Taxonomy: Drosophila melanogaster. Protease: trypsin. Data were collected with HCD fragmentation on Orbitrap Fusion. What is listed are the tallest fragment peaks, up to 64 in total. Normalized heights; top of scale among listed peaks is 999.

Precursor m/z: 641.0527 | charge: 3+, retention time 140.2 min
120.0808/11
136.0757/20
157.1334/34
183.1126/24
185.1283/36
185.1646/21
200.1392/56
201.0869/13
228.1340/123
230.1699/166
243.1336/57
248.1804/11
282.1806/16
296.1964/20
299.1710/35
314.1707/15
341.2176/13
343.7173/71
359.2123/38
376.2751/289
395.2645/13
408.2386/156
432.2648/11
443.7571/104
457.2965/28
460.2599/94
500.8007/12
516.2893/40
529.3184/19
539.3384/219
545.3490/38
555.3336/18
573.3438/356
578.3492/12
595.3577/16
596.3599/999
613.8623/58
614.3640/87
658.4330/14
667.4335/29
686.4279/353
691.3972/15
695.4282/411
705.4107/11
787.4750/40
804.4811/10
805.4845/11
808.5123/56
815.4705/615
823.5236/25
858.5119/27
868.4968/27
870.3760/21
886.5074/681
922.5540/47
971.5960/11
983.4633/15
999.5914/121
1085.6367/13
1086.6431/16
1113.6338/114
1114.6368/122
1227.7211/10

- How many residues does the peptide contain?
  Peptide length = 13 residues.

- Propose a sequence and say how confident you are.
  (+229.16)-ETILEALNLVGYK(+229.16)
Confidence: very high

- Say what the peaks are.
  136.0757 [imm. Y] | 157.1334 [internal-AL-CO] | 185.1283 [internal-AL] | 200.1392 [internal-LN-CO] | 201.0869 [internal-EA] | 228.1340 [internal-LN] | 230.1699 [tag ion] | 243.1336 [internal-LE] | 299.1710 [internal-ALN] | 314.1707 [internal-LEA] | 341.2176 [internal-LNL] | 359.2123 [b1] | 376.2751 [y1] | 432.2648 [a2] | 460.2599 [b2] | 539.3384 [y2] | 545.3490 [a3] | 555.3336 [b3-H2O] | 573.3438 [b3] | 578.3492 [y3-H2O] | 596.3599 [y3] | 658.4330 [a4] | 686.4279 [b4] | 695.4282 [y4] | 787.4750 [a5] | 808.5123 [y5] | 815.4705 [b5] | 858.5119 [a6] | 868.4968 [b6-H2O] | 886.5074 [b6] | 922.5540 [y6] | 971.5960 [a7] | 999.5914 [b7] | 1085.6367 [a8] | 1086.6431 [a8 13C] | 1113.6338 [b8] | 1114.6368 [b8 13C]

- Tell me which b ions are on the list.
  b1, b2, b3, b4, b5, b6, b7 and b8.

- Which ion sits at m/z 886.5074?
  Assignment for m/z 886.5074: b6, i.e. the first 6 residues (ETILEA), charge 1+.

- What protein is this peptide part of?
  LDL receptor protein 1, isoform F (LRP1, A0A0B4KFD1), residues 2063 to 2075.

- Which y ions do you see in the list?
  y1, y2, y3, y4, y5 and y6.